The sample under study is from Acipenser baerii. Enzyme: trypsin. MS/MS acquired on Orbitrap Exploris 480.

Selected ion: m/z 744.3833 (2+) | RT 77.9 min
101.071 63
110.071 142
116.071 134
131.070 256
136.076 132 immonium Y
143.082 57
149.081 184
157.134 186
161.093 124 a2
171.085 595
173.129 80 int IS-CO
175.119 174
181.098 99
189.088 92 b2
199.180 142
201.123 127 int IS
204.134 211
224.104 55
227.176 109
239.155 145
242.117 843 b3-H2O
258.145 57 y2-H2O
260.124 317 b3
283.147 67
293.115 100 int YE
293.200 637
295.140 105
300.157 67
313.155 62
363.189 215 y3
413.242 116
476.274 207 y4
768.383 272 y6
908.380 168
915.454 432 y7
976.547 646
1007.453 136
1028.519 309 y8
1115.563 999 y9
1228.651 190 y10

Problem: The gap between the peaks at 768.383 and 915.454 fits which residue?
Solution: Peak-to-peak difference 147.071; matches phenylalanine (F), residue mass 147.068.

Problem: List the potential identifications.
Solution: STAISLFYELSEK
ID confidence: high
Other candidates: -

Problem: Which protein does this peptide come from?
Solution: Elongation factor 2 (EEF2, A0AAD8FPS4, Acipenser oxyrinchus), residues 72 to 84.